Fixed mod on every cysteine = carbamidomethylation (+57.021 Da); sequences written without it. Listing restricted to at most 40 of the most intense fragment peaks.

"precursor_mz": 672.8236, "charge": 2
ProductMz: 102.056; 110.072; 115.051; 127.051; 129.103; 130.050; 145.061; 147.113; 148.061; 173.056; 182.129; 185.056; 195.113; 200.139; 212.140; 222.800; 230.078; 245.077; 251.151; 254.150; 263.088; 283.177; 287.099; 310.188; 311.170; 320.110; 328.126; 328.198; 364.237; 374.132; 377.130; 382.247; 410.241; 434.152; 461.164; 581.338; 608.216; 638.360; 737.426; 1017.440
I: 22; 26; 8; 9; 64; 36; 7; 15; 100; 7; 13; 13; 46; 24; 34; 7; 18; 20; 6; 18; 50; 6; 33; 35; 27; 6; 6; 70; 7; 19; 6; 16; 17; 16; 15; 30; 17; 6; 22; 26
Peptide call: KAQPGVGVSSGGGDE
Certainty: 0.99
Modified residues: none | Formula: C54H89N17O23 | Calculated monoisotopic mass: 1343.6317 Da | Mass error: +0.7 ppm | Intensity explained: 70% | Bond coverage: 10 of 14 | From protein: T-complex protein 1 subunit gamma (SMACR_02519, A0A8S8ZL63)
Peak labels:
- 148.061: y1
- 263.088: y2
- 320.110: y3
- 377.130: y4
- 434.152: y5
- 608.216: y7
- 1017.440: y12
- 200.139: b2
- 328.198: b3
- 581.338: b6
- 638.360: b7
- 737.426: b8
- 130.050: y1-H2O
- 245.077: y2-H2O
- 182.129: b2-H2O
- 310.188: b3-H2O
- 311.170: b3-NH3
- 115.051: internal-GG
- 127.051: internal-SG-H2O
- 145.061: internal-SG
- 173.056: internal-GD
- 230.078: internal-GGD
- 254.150: internal-PGV
- 287.099: internal-GGGD
- 410.241: internal-PGVGV
- 102.056: imm. E

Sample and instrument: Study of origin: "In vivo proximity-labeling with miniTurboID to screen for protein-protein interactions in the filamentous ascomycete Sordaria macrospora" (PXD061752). Sample from Sordaria macrospora. The sample: material: mycelium, biotin affinity-enriched proteins; medium: Biomalt maize medium. The digest was prepared with trypsin. Mass spectrometer: Q Exactive HF. Charge deconvolution was applied to those fragments whose charge was readable.